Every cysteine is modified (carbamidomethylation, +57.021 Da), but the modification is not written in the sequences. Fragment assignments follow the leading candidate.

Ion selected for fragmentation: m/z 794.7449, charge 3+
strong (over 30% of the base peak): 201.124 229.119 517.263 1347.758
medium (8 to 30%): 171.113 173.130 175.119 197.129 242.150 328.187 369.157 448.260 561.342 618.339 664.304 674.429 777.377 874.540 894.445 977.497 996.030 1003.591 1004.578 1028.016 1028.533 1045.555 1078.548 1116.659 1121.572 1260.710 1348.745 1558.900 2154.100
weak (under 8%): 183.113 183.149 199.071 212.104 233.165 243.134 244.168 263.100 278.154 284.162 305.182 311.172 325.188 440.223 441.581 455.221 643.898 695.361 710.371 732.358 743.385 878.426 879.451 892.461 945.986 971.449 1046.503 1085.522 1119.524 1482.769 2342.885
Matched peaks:
305.182	y3+ +SAK
517.263	y5+ +PD
664.304	y6+ +M[+15.9949]
777.377	y7+ +L
1119.524	y10+ +DQV
1482.769	y13+ +HLI
977.497	y18++
1028.016	y19++ +T
2154.100	y20+ +V
229.119	b2+ +DI
328.187	b3+ +V
996.030	y19-CH4SO++
201.124	a2+
Peptide candidates: {"DIVTSN[+0.9840]GVIHLIDQVLM[+15.9949]PDSAK": 0.85}
Calculated mass: 2381.2148 Da
Precursor mass error: -0.8 ppm
Matched intensity: 36%
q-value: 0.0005
Protein's organism: Danio rerio
Precursor neutral mass: 2381.213 Da
Order not shown by the fragments: D1-I2, S5-I9, H10-I12, D13-V15, P18-D19, S20-K22

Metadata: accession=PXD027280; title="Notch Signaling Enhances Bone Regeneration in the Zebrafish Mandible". Sample organism: Danio rerio. Proteolysis: trypsin. MS/MS acquired on Q Exactive HF. Fragment m/z values are singly charged equivalents where a charge could be assigned, and as recorded otherwise.